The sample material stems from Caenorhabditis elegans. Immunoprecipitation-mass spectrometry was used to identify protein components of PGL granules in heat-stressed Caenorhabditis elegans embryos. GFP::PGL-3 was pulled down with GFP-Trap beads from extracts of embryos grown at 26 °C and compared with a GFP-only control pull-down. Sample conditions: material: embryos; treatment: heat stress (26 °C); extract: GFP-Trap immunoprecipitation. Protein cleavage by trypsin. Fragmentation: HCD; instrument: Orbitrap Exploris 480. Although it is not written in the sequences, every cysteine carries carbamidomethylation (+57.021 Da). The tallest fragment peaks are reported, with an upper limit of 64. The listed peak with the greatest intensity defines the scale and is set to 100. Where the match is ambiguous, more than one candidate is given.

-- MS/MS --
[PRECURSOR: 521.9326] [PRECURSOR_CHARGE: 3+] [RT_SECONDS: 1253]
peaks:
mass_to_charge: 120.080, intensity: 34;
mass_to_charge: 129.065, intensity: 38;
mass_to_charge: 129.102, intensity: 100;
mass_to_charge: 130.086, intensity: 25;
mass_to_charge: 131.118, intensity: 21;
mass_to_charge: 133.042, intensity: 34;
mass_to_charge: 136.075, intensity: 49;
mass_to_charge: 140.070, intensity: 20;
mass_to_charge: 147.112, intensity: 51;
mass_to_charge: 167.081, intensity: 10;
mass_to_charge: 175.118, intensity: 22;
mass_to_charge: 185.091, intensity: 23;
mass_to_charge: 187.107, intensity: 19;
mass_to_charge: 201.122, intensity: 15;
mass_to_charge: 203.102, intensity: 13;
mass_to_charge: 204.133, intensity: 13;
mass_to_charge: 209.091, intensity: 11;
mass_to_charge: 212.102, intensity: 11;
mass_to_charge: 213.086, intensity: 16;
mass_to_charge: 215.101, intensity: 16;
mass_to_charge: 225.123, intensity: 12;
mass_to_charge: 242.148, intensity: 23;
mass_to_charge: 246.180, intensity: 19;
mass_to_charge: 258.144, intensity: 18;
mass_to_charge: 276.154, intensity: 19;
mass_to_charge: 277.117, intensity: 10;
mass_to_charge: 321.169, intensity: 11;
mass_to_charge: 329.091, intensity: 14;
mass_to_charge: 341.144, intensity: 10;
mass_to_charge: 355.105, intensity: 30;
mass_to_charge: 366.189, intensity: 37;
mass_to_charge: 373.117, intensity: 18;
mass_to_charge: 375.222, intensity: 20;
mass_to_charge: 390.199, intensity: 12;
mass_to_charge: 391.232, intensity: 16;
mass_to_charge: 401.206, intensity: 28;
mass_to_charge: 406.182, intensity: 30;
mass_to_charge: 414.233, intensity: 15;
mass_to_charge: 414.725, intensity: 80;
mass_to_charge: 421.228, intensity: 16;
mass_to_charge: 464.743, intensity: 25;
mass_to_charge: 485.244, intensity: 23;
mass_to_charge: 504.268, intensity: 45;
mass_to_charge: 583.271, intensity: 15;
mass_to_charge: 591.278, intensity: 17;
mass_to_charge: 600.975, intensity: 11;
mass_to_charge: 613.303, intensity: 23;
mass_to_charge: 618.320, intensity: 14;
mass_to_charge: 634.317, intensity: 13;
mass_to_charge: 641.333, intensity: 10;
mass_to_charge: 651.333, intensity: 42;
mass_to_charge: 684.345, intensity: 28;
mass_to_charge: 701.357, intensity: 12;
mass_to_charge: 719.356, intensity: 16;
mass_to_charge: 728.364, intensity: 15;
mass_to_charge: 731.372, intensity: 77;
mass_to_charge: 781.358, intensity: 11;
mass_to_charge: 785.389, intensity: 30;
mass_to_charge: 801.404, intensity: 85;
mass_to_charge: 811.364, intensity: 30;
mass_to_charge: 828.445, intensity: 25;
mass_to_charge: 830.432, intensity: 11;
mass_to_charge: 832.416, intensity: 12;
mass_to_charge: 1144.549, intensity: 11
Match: GAYKPTTNPNEPFK
Conf.: secure
Other candidates: -
PTMs: none | Matched intensity: 31% | Cleavages seen: 7 of 13 | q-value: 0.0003 | Neutral mass: 1562.776 Da
Fragment annotation:
129.102,y1-18
731.372,y6
147.112,y1
136.075,Imm-Y
129.065,b2
366.189,y6^2
120.080,Imm-F
130.086,y1-17
391.232,y3
618.320,b6
634.317,y5
701.357,b7-18
1144.549,y10
341.144,PNE internal